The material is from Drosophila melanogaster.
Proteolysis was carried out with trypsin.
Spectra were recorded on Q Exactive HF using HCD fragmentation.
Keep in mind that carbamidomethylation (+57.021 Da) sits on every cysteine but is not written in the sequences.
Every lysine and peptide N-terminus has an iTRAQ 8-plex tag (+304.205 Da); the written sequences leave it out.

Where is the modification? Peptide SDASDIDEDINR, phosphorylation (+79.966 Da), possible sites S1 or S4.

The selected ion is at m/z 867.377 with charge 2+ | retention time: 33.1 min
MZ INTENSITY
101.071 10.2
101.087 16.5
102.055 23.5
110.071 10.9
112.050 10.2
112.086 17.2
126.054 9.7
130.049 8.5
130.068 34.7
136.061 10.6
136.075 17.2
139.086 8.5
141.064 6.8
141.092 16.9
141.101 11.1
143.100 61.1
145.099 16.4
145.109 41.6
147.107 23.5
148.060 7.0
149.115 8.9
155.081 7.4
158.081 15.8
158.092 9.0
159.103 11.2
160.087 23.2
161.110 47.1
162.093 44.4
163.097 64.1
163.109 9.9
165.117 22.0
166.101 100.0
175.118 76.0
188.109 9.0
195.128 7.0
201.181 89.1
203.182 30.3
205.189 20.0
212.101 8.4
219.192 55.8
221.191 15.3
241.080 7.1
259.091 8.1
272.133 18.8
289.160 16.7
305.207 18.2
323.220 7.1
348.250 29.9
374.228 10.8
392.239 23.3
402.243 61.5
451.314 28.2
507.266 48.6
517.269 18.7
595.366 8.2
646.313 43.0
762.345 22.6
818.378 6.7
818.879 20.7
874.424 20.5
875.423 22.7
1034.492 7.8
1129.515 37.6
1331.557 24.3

Ion(s) b1+ at 392.239 and b2+ at 507.266: match for S4, no match for S1. Localized to S4: SDAS(ph)DIDEDINR.

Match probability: 0.99
Peak labels:
- y1+, 175.118
- y3+, 402.243
- b2+, 507.266
- y5+, 646.313
- y10-H3PO4+, 1129.515
- E immonium, 102.055
- b1+, 392.239
- y7+ 13C, 875.423
- b5-H3PO4+, 762.345
- y7+, 874.424
- y2-NH3+, 272.133
- y4+, 517.269
- R-NH3 immonium, 112.086
- y2+, 289.160
- y1-NH3+, 158.092
- prec-H3PO4++, 818.378